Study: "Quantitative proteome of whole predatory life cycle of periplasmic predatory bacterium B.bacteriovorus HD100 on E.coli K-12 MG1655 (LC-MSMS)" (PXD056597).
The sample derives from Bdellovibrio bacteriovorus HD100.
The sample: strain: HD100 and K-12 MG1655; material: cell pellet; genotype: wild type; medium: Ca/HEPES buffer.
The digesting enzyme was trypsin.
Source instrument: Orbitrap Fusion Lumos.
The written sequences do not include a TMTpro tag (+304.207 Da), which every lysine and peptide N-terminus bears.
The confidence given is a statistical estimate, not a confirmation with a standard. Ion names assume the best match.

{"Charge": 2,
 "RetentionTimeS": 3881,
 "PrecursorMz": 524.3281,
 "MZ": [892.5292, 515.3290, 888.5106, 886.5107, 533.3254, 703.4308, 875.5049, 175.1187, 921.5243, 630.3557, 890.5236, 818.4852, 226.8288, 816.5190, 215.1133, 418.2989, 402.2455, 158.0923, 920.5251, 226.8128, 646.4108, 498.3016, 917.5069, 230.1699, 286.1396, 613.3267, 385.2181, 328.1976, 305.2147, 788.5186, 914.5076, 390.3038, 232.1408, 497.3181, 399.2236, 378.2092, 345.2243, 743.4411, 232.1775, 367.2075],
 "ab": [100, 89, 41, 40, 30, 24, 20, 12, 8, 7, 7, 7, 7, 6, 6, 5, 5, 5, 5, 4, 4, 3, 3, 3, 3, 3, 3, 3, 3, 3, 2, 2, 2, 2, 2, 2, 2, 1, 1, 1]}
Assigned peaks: y1 +R 175.1187, y2 +G 232.1408, y3 +L 345.2243, y4 +G 402.2455, y5 +L 515.3290, y6 +D 630.3557, b1 +I 418.2989, b2 +D 533.3254, b3 +L 646.4108, b4 +G 703.4308, b5 +L 816.5190, y1-NH3 158.0923, y2-NH3 215.1133, y3-NH3 328.1976, y4-NH3 385.2181, y5-NH3 498.3016, y6-NH3 613.3267, a1 390.3038, a5 788.5186, internal-DLG 286.1396, internal-DLGL 399.2236, cleaved tag 305.2147
Likeliest peptide: IDLGLGR, 65%; else IDIGIGR, 35%
I/L variants: identical fragment masses.